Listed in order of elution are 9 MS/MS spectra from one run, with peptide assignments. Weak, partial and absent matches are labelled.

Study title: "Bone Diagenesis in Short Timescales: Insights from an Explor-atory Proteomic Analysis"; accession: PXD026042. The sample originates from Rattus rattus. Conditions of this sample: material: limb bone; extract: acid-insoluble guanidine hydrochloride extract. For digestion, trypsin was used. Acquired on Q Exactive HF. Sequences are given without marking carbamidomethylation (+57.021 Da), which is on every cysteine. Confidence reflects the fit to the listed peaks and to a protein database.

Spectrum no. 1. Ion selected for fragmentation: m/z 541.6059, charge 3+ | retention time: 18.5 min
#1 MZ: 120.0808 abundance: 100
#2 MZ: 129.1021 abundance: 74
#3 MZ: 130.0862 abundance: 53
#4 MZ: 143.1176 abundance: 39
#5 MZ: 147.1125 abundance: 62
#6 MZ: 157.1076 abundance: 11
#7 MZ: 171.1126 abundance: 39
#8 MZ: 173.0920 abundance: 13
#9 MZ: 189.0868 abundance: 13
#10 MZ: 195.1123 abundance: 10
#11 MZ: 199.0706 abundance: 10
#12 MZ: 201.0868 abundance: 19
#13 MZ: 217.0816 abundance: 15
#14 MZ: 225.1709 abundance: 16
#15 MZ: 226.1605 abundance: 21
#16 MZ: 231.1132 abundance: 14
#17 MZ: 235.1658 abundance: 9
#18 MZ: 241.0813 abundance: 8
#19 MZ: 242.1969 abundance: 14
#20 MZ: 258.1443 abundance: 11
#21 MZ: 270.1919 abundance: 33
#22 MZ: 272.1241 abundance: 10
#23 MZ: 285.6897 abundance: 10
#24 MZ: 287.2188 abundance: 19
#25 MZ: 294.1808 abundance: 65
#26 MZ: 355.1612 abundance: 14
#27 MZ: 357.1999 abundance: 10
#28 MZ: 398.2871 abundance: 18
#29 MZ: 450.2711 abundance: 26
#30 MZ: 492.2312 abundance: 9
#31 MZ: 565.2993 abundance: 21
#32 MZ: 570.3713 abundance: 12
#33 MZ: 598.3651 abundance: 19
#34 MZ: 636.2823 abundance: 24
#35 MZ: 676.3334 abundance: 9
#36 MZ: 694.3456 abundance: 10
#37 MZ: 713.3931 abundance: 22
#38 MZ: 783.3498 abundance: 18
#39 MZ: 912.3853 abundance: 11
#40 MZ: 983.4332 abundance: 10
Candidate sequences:
* RIKAEDSEEN(deam)GVFK	99%
Mods: deamidation on N10
Order not shown by the fragments: R1-I2, S7-E8, G11-V12
Matched peaks: F immonium (120.0808), y1-H2O (129.1021), y2 (294.1808), y1 (147.1125), y1-NH3 (130.0862), b2 (270.1919), y4 (450.2711), b6 (713.3931), b4-H2O++ (226.1605), y5 (565.2993), b5 (598.3651), int AE (201.0868), b3 (398.2871), int SE (217.0816), a2 (242.1969), int AE-CO (173.0920), int SE-CO (189.0868), a5 (570.3713), b6++ (357.1999), int SE-H2O (199.0706), int N(deam)GV (272.1241), y6 (694.3456), b4++ (235.1658), y6-H2O (676.3334)

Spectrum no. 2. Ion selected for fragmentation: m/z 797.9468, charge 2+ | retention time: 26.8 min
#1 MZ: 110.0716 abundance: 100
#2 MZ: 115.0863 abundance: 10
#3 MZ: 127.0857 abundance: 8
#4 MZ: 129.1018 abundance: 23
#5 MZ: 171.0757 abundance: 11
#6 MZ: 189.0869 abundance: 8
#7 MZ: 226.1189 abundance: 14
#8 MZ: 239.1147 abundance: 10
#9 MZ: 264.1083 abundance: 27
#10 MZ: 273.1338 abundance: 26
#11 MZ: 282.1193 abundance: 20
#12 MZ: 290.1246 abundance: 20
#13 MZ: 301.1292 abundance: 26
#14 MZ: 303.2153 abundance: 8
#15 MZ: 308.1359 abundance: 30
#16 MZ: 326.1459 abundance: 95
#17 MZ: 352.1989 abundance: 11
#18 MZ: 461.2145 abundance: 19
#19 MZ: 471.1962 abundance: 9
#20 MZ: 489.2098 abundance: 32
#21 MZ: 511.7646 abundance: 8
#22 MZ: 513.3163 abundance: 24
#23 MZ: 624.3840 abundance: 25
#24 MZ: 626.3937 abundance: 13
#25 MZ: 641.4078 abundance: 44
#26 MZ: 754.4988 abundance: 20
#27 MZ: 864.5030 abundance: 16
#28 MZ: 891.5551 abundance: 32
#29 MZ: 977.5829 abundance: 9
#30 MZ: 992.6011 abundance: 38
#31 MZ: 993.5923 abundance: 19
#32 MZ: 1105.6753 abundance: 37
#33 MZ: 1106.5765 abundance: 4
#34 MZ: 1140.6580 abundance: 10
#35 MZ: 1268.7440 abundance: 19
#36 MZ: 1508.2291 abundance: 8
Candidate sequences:
* STHYLTHLPQIRK with an M+1 precursor	99%
Mods: none
Order not shown by the fragments: S1-T2, P9-I11, R12-K13
Matched peaks: H immonium (110.0716), b3 (326.1459), y5 (641.4078), y8 (992.6011), y9 (1105.6753), b4 (489.2098), y7 (891.5551), b3-H2O (308.1359), int HY (301.1292), int HY-CO (273.1338), y5-NH3 (624.3840), y1-H2O (129.1018), y6 (754.4988), y10 (1268.7440), a4 (461.2145), int PQ (226.1189), int LTH (352.1989), b2-H2O (171.0757), int TH (239.1147), b4-H2O (471.1962), y2 (303.2153), b2 (189.0869)

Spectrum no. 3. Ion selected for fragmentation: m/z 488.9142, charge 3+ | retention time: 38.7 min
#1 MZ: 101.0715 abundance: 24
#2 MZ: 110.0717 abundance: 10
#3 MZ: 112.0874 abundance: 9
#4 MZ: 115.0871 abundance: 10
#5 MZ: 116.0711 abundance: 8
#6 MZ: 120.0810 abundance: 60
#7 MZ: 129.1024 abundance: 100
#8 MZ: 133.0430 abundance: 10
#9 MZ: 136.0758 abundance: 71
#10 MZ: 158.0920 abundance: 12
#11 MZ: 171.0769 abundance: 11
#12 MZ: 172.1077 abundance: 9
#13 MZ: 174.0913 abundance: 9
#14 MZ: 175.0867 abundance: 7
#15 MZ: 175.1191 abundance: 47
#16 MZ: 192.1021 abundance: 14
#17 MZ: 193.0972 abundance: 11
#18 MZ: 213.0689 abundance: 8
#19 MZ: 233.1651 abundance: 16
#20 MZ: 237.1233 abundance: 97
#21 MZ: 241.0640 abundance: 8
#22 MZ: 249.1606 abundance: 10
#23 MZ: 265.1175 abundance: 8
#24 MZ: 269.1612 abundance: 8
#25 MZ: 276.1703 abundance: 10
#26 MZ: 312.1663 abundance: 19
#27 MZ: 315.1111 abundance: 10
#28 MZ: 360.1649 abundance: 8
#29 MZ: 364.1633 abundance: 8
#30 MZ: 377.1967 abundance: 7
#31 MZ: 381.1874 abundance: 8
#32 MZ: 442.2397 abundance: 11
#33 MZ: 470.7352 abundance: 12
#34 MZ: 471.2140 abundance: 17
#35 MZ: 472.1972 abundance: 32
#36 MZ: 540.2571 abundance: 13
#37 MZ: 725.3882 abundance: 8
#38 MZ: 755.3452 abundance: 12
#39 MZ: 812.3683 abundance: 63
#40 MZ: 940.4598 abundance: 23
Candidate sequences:
* TYLFKGSQYW(ox)R	90%
Mods: oxidation on W10
Order not shown by the fragments: T1-Y2, L3-F4, S7-Q8
Matched peaks: a2 (237.1233), Y immonium (136.0758), y6 (812.3683), F immonium (120.0810), y1 (175.1191), Q immonium (101.0715), y7 (940.4598), y3 (540.2571), y7++ (470.7352), y1-NH3 (158.0920), y5 (755.3452), int FK (276.1703), R-NH3 immonium (112.0874), y2-NH3 (360.1649), b2 (265.1175), y2 (377.1967)

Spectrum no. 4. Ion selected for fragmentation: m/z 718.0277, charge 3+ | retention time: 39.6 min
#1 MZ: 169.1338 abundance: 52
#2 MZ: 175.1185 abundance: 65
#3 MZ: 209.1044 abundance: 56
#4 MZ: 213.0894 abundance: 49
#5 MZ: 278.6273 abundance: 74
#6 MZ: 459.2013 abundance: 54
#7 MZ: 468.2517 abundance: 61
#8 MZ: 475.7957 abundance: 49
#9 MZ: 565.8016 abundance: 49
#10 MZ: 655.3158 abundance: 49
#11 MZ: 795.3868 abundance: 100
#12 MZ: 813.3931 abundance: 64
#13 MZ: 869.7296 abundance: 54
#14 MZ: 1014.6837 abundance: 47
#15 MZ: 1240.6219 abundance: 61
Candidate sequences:
* HAFSP(ox)VASVESASGEVLHSPK	25%
Matched peaks: b8-H2O (795.3868), b5++ (278.6273), b8 (813.3931), y12 (1240.6219), y4 (468.2517), b2 (209.1044), b6 (655.3158)

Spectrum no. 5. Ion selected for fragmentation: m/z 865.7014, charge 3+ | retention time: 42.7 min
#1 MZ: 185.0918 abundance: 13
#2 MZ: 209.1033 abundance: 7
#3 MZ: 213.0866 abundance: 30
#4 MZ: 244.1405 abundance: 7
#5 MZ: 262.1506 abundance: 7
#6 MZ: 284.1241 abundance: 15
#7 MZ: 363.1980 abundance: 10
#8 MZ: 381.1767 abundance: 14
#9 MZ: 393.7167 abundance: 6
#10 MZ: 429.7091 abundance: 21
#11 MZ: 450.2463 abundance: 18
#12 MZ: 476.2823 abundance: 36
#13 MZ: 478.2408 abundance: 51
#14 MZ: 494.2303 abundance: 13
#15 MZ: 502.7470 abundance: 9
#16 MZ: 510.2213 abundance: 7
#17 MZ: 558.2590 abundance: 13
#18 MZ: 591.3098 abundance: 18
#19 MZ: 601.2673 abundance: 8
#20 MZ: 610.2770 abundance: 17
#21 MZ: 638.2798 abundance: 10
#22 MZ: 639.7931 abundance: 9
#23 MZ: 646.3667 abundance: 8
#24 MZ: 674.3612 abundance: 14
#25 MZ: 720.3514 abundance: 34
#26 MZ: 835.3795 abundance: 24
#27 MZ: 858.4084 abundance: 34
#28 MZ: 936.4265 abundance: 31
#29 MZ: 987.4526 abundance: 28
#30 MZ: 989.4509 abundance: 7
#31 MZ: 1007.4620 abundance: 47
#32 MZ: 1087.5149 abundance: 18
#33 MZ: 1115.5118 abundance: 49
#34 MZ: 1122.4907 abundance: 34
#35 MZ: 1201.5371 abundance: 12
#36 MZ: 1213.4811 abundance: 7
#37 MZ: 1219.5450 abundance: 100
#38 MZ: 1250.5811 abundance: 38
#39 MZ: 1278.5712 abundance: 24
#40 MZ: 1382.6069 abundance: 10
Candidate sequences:
* SRSFPVS(ph)DEQYPDATDEDLTSR	98%
Mods: phosphorylation on S7
Order not shown by the fragments: S1-R2, S3-F4, P5-V6, S7-Q10, S21-R22
Matched peaks: y11 (1219.5450), b4 (478.2408), b10-H3PO4 (1115.5118), y9 (1007.4620), y4 (476.2823), y6 (720.3514), b8-H3PO4 (858.4084), y10 (1122.4907), y8 (936.4265), int PD (213.0866), b9-H3PO4 (987.4526), b11-H3PO4 (1278.5712), y7 (835.3795), b8-H3PO4++ (429.7091), y5 (591.3098), a4 (450.2463), y11++ (610.2770), int PDA (284.1241), b6 (674.3612), b9-H3PO4++ (494.2303), int PD-CO (185.0918), y11-H2O (1201.5371), y3 (363.1980), y12 (1382.6069), b11-H3PO4++ (639.7931), y11-H2O++ (601.2673), a6 (646.3667), y9-H2O (989.4509), b10 (1213.4811), b2 (244.1405), y2 (262.1506)

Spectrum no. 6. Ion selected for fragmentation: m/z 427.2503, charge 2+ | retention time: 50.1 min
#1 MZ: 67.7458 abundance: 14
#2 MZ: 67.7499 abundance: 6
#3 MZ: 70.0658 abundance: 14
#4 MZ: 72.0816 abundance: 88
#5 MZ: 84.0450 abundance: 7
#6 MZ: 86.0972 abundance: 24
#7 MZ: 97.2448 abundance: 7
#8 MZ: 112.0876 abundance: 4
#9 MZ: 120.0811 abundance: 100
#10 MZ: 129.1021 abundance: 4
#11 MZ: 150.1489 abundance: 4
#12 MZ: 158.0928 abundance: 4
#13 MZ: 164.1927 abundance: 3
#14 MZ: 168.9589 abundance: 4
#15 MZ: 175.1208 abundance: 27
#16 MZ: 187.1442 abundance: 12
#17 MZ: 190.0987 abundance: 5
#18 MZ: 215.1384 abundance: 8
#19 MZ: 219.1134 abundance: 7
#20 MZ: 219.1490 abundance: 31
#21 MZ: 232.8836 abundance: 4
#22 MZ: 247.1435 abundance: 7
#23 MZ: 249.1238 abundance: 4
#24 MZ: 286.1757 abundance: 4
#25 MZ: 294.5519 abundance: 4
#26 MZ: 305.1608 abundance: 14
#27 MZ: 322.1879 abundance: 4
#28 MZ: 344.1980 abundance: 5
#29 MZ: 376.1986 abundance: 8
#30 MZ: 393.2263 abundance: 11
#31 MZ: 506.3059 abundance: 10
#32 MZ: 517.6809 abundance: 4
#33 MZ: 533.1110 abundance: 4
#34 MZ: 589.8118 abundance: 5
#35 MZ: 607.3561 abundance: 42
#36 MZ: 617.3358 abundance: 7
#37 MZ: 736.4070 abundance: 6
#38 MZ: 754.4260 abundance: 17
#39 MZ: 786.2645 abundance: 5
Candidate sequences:
* VFTLAFR	99%
Mods: none
Order not shown by the fragments: none
Matched peaks: F immonium (120.0811), V immonium (72.0816), y5 (607.3561), a2 (219.1490), y1 (175.1208), L/I immonium (86.0972), y6 (754.4260), y2-NH3 (305.1608), int TL-CO (187.1442), y3 (393.2263), y4 (506.3059), y3-NH3 (376.1986), int TL (215.1384), int AF (219.1134), b2 (247.1435), y6-H2O (736.4070), int FT (249.1238), int TLA (286.1757), y2 (322.1879), y1-NH3 (158.0928), R-NH3 immonium (112.0876)

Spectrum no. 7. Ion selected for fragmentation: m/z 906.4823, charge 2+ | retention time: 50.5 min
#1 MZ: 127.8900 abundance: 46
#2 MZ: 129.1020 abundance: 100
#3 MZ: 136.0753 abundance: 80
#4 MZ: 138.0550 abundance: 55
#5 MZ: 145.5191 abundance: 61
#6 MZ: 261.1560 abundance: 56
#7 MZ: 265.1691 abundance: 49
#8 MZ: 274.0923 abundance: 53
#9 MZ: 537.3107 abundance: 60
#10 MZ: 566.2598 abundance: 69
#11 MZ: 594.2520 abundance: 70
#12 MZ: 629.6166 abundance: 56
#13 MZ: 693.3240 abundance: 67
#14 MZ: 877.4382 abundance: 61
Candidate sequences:
* PETEHVALIAVDYLNK	90%
Mods: none
Order not shown by the fragments: P1-H5, A7-L8, I9-D12, Y13-L14, N15-K16
Matched peaks: y1-H2O (129.1020), Y immonium (136.0753), b5 (594.2520), a5 (566.2598), b6 (693.3240), b8 (877.4382), y4 (537.3107), y2 (261.1560)

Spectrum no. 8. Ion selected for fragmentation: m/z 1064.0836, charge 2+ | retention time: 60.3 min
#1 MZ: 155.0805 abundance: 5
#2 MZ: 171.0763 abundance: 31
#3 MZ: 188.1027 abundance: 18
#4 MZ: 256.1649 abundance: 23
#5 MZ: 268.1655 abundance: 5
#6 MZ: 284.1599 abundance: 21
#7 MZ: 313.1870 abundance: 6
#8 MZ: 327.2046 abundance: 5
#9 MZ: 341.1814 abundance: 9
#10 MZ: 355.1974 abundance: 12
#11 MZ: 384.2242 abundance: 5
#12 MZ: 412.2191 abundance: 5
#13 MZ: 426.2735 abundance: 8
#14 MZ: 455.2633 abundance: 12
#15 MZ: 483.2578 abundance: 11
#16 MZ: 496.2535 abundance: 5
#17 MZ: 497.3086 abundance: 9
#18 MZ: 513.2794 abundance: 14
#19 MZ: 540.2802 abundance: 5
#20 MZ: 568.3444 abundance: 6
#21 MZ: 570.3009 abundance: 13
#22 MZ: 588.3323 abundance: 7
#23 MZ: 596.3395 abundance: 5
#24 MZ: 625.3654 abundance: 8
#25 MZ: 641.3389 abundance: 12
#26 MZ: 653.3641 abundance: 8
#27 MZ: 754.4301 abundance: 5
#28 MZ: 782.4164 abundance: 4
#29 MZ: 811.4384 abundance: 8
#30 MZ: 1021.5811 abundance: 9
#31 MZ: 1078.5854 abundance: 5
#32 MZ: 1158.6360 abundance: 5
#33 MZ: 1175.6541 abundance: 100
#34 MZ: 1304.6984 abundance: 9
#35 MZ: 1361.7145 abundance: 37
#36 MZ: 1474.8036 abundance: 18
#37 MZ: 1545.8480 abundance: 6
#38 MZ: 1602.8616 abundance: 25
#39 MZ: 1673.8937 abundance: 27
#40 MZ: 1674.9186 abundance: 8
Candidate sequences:
* GLP(ox)GIAGALGEPGPLGIAGPP(ox)GAR	70%
Matched peaks: y13 (1175.6541), y15 (1361.7145), int P(ox)G (171.0763), y19 (1673.8937), y18 (1602.8616), a3 (256.1649), b3 (284.1599), y16 (1474.8036), y5 (513.2794), y6 (570.3009), y7 (641.3389), int P(ox)GIA (355.1974), int P(ox)GIAGA (483.2578), b4 (341.1814), y14 (1304.6984), y11 (1021.5811), y9 (811.4384), a8 (625.3654), b8 (653.3641), y13++ (588.3323), a4 (313.1870), y17 (1545.8480), y8 (754.4301), y5-NH3 (496.2535), int P(ox)GIAG (412.2191), int PG (155.0805), y13-NH3 (1158.6360), int GPL (268.1655)

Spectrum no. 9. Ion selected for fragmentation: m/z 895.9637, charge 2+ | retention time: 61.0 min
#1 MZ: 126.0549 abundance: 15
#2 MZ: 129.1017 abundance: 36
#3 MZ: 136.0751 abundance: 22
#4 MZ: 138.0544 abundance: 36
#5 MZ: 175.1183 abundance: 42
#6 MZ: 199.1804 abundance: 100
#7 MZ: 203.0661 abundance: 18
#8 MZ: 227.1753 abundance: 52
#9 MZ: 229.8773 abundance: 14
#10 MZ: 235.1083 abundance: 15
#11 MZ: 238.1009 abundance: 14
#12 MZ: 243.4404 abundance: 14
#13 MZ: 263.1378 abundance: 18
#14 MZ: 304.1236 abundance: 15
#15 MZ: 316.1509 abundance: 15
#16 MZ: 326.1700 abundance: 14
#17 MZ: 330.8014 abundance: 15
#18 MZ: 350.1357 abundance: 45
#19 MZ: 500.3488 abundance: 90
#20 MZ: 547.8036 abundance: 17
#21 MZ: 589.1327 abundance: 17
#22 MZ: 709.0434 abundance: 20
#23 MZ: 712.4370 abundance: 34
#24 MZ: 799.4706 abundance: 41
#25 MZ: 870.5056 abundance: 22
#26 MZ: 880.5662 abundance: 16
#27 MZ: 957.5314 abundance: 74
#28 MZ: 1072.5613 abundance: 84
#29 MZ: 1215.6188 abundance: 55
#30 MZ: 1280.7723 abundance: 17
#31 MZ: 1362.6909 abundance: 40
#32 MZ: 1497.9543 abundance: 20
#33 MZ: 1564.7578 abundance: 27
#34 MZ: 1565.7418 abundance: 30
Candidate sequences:
* ILSDFE(me)DSASPDLLVR	90%
Mods: methylation on E6
Order not shown by the fragments: S3-D4, P11-D12, L13-V15
Matched peaks: a2 (199.1804), y4 (500.3488), y10 (1072.5613), y9 (957.5314), y11 (1215.6188), b2 (227.1753), int SDF (350.1357), y1 (175.1183), y7 (799.4706), y12 (1362.6909), y6 (712.4370), y14 (1564.7578), y8 (870.5056), int SD (203.0661), int LSD (316.1509), int PDL (326.1700)